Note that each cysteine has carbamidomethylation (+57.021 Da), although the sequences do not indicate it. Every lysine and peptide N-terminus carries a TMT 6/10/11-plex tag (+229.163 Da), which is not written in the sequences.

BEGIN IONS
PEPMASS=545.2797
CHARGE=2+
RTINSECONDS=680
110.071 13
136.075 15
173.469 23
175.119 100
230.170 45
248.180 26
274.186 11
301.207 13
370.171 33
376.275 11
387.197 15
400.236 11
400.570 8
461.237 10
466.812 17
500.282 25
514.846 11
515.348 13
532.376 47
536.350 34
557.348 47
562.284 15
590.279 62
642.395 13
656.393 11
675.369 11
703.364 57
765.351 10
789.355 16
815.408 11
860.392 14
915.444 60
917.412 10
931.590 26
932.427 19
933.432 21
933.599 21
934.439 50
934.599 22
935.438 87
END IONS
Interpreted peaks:
175.12 y1
230.17 tag ion
301.21 b1
370.17 y3-NH3
387.20 y3
461.24 b2
500.28 y4
562.28 a3
590.28 b3
675.37 a4
703.36 b4
789.36 y6
915.44 b6
Proposed peptides:
  ACELPDR	fairly high, 95%
Modified residues: only the fixed ones | Theoretical neutral mass: 1088.5487 Da | Bonds covered: 5 of 6 | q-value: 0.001 | Source protein: Mannan endo-1,6-alpha-mannosidase (CTHT_0000200, G0RXS3) | Protein positions: 311-317 | Organism: Chaetomium thermophilum | Observed mass: 1088.545 Da

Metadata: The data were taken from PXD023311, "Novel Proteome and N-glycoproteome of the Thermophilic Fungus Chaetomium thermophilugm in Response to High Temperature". The sample was obtained from Thermochaetoides thermophila. Proteolysis: trypsin. Fragmentation was carried out by HCD, with Q Exactive Plus as the instrument.